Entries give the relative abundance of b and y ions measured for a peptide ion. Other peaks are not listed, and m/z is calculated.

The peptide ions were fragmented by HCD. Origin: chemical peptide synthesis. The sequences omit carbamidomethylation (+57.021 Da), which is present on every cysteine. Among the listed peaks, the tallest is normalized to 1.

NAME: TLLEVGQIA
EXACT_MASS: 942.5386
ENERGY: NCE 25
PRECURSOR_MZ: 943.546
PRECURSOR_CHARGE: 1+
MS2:
(203.139,0.02) <y2>
(215.139,0.10) <b2>
(328.223,0.13) <b3>
(331.198,0.06) <y3>
(388.219,0.05) <y4>
(457.266,0.64) <b4>
(487.287,0.29) <y5>
(556.334,0.60) <b5>
(613.356,0.19) <b6>
(616.330,0.12) <y6>
(729.414,0.11) <y7>
(741.414,0.82) <b7>
(854.498,1.00) <b8>

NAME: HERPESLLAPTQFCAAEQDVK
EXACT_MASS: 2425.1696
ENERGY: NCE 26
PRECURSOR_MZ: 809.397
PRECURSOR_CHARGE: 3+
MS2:
(147.113,0.11) <y1>
(246.181,0.11) <y2>
(361.208,0.04) <y3>
(368.672,0.07) <b6++>
(423.210,0.04) <b3>
(425.214,0.28) <b7++>
(481.756,0.54) <b8++>
(489.267,0.11) <y4>
(517.275,0.67) <b9++>
(565.801,0.04) <b10++>
(618.309,0.07) <y5>
(680.354,0.17) <b12++>
(689.346,0.11) <y6>
(697.324,0.65) <y12++>
(732.843,0.11) <y13++>
(736.337,0.09) <b6>
(753.889,0.13) <b13++>
(760.384,0.20) <y7>
(833.904,0.07) <b14++>
(849.421,0.20) <b7>
(869.422,0.09) <b15++>
(920.414,0.33) <y8>
(962.505,0.37) <b8>
(1033.542,1.00) <b9>
(1067.483,0.41) <y9>
(1091.005,0.07) <b19++>
(1296.589,0.13) <y11>
(1359.702,0.07) <b12>
(1393.642,0.35) <y12>
(1464.679,0.04) <y13>

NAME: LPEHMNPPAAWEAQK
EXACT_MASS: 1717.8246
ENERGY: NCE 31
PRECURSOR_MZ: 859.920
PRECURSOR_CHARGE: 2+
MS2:
(147.113,0.14) <y1>
(211.144,0.09) <b2>
(275.171,0.10) <y2>
(340.187,0.03) <b3>
(346.208,0.25) <y3>
(475.251,0.16) <y4>
(477.246,0.15) <b4>
(529.758,0.03) <b10++>
(608.286,0.21) <b5>
(622.798,0.04) <b11++>
(661.330,0.13) <y5>
(687.319,0.12) <b12++>
(690.330,0.20) <y12++>
(722.329,0.45) <b6>
(722.838,0.03) <b13++>
(732.367,0.09) <y6>
(803.378,0.13) <y14++>
(819.382,0.07) <b7>
(900.457,0.19) <y8>
(987.472,0.08) <b9>
(997.510,1.00) <y9>
(1058.509,0.19) <b10>
(1111.553,0.25) <y10>
(1242.594,0.16) <y11>
(1244.588,0.09) <b11>
(1444.668,0.04) <b13>